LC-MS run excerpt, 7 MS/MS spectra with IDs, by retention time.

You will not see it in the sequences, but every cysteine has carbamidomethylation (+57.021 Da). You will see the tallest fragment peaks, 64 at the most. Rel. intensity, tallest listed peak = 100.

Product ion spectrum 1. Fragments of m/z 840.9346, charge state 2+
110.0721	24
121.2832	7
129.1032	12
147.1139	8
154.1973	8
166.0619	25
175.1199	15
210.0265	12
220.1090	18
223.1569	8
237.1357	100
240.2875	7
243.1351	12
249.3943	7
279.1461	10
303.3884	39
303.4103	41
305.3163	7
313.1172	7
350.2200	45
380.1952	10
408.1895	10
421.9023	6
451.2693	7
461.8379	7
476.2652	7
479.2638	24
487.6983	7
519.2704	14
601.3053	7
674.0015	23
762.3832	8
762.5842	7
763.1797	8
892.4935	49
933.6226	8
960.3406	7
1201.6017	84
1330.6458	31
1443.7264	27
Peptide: VHIEPNEVKDSAWR with an M+1 precursor, strong
Assignments: 110.07 (imm(H)), 175.12 (y1), 237.14 (b2), 243.14 (internal IE), 350.22 (b3), 380.20 (internal HIE), 451.27 (a4), 479.26 (b4), 519.27 (y4), 601.31 (y10(2+)), 1201.60 (y10), 1330.65 (y11), 1443.73 (y12)

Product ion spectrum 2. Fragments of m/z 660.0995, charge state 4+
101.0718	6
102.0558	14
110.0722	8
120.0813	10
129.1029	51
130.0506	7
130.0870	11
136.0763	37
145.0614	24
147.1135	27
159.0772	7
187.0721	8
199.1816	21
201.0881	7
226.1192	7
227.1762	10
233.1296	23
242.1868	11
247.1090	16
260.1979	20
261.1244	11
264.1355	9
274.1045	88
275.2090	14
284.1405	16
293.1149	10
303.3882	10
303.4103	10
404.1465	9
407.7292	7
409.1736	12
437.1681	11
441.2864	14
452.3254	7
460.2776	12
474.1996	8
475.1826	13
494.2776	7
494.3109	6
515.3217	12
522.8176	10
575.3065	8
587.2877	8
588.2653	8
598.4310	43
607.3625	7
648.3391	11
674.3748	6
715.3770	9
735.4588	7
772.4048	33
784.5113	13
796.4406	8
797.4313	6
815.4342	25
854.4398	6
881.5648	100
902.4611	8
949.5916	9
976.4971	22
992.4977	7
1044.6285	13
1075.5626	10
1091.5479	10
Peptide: QYEALKVPYPQDKVSSQVDAEIK with an M+2 precursor, strong
Assignments: 101.07 (a1), 102.06 (imm(E)), 129.10 (y1-H2O), 130.09 (y1-NH3), 136.08 (imm(Y)), 147.11 (y1), 242.19 (y2-H2O), 260.20 (y2), 264.14 (a2), 404.15 (b3-NH3), 407.73 (b7-H2O(2+)), 460.28 (y4), 474.20 (b4-H2O), 475.18 (b4-NH3), 575.31 (y5), 587.29 (b5-H2O), 588.27 (b5-NH3), 674.37 (y6), 715.38 (b6-H2O), 772.40 (y14(2+)), 815.43 (b7-NH3), 902.46 (y16(2+)), 976.50 (y9), 1075.56 (y10)

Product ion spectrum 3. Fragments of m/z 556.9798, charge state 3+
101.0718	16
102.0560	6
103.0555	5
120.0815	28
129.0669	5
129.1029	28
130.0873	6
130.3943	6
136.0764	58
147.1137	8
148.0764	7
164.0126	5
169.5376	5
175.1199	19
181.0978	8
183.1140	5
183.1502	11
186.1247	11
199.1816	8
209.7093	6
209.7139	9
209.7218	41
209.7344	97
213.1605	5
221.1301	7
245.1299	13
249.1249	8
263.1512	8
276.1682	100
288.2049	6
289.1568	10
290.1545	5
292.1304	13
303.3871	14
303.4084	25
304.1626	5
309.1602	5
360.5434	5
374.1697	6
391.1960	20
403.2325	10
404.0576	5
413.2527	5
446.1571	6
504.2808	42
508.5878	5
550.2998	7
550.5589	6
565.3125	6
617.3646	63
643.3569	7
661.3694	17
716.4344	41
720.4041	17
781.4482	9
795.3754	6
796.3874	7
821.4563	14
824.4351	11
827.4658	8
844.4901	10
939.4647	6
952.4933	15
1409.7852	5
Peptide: GKVQTFYQVLIDTR with an M+1 precursor, very strong
Assignments: 101.07 (imm(Q)), 120.08 (imm(F)), 136.08 (imm(Y)), 175.12 (y1), 186.12 (b2), 213.16 (internal VL), 221.13 (internal TF-CO), 249.12 (internal TF), 276.17 (y2), 292.13 (internal YQ), 374.17 (y3-NH3), 391.20 (y3), 413.25 (b4), 504.28 (y4), 617.36 (y5), 643.36 (b6-H2O), 661.37 (b6), 716.43 (y6), 824.44 (b7), 827.47 (y7-NH3), 844.49 (y7), 952.49 (b8)

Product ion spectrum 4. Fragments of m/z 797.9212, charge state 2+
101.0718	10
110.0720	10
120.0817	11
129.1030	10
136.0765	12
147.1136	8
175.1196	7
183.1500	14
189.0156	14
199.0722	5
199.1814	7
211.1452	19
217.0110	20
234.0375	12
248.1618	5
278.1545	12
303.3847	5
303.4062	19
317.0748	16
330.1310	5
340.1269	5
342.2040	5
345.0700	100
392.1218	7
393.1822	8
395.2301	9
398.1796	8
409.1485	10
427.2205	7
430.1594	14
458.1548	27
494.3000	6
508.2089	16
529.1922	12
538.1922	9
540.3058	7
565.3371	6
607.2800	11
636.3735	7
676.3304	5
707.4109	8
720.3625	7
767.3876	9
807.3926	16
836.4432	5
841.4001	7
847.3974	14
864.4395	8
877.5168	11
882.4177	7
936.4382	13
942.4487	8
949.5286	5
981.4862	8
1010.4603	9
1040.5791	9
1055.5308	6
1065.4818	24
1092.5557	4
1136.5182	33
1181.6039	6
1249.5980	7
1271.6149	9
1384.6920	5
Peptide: LPLTDLTGCLINHQ, strong
Assignments: 101.07 (imm(Q)), 110.07 (imm(H)), 183.15 (a2), 211.15 (b2), 398.18 (y3), 540.31 (b5), 841.40 (y7), 942.45 (y8), 1055.53 (y9), 1271.61 (y11), 1384.69 (y12)

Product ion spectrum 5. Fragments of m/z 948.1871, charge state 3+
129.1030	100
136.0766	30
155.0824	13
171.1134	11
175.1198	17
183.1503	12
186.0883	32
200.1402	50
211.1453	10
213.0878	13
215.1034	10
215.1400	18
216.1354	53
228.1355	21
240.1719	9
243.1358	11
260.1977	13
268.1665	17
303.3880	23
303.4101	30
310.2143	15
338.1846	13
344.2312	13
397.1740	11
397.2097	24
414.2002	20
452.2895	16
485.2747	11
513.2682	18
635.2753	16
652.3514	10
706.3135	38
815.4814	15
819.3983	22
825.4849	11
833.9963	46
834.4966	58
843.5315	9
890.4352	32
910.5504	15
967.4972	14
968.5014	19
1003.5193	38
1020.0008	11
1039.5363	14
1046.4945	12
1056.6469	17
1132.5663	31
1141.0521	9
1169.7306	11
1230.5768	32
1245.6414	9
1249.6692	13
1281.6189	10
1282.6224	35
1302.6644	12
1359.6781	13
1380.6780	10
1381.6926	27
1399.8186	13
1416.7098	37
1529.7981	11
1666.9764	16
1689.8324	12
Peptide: SKKPIVAAISGVCLGGGLELALACHYR with an M+2 precursor, very strong
Assignments: 136.08 (imm(Y)), 175.12 (y1), 216.14 (b2), 228.14 (internal LGG), 310.21 (internal PIV), 338.18 (y2), 344.23 (b3), 452.29 (internal PIVAA), 635.28 (y4), 706.31 (y5), 819.40 (y6), 890.44 (y7), 1003.52 (y8), 1132.57 (y9), 1245.64 (y10), 1302.66 (y11), 1416.71 (y13), 1529.80 (y14), 1689.83 (y15)

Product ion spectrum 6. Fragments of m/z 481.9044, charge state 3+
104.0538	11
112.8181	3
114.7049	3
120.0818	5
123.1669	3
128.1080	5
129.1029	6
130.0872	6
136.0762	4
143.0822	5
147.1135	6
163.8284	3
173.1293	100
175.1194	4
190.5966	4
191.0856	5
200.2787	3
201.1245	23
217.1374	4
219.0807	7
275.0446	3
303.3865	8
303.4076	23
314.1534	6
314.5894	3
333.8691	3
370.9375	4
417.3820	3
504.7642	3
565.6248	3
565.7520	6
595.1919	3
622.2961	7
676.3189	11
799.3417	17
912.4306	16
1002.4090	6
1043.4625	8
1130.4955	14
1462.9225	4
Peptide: SILSMINAEVGCK with a sodium ion in place of a proton (+21.982 Da) (unlocalised), strong
Assignments: 104.05 (imm(M)), 129.10 (y1-H2O), 130.09 (y1-NH3), 147.11 (y1), 173.13 (a2), 191.09 (internal SM-CO), 201.12 (b2), 219.08 (internal SM), 565.75 (y10(2+)), 622.30 (y11(2+)), 799.34 (y7), 912.43 (y8), 1043.46 (y9), 1130.50 (y10)

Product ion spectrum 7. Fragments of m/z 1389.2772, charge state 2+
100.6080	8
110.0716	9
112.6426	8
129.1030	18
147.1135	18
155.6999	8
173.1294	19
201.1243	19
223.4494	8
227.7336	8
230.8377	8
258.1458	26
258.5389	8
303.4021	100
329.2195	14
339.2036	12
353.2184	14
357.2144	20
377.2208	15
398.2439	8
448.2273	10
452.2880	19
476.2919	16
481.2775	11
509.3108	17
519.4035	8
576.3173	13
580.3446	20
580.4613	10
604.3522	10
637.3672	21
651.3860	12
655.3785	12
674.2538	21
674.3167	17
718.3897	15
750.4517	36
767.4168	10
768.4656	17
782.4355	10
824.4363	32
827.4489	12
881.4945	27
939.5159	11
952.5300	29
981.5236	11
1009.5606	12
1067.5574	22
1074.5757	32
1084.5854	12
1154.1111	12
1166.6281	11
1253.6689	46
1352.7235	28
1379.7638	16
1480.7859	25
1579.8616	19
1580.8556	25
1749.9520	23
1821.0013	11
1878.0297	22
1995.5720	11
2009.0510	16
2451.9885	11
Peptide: TVGVLGAGLMGAGIVQVSVDKGYQVVMK with an M+1 precursor, strong
Assignments: 129.10 (y1-H2O), 147.11 (y1), 173.13 (a2), 201.12 (b2), 258.15 (b3), 329.22 (a4), 339.20 (b4-H2O), 357.21 (b4), 377.22 (y3), 398.24 (internal GIVQ), 452.29 (b5-H2O), 476.29 (y4), 509.31 (b6-H2O), 580.34 (b7-H2O), 604.35 (y5), 637.37 (b8-H2O), 655.38 (b8), 750.45 (b9-H2O), 767.42 (y6), 768.47 (b9), 824.44 (y7), 881.49 (b10-H2O), 939.52 (y18(2+)), 952.53 (y8), 1009.56 (b12-H2O), 1067.56 (y9), 1084.59 (b13), 1154.11 (y23(2+)), 1166.63 (y10), 1253.67 (y11), 1352.72 (y12), 1379.76 (precursor-H2O(2+)), 1480.79 (y13), 1579.86 (y14), 1580.86 (y14 iso1), 1749.95 (y16), 1821.00 (y17), 1878.03 (y18), 2009.05 (y19)

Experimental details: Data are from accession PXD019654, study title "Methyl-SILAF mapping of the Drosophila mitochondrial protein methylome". Species: Drosophila melanogaster. Proteolytic enzyme: trypsin. Fragmentation = HCD.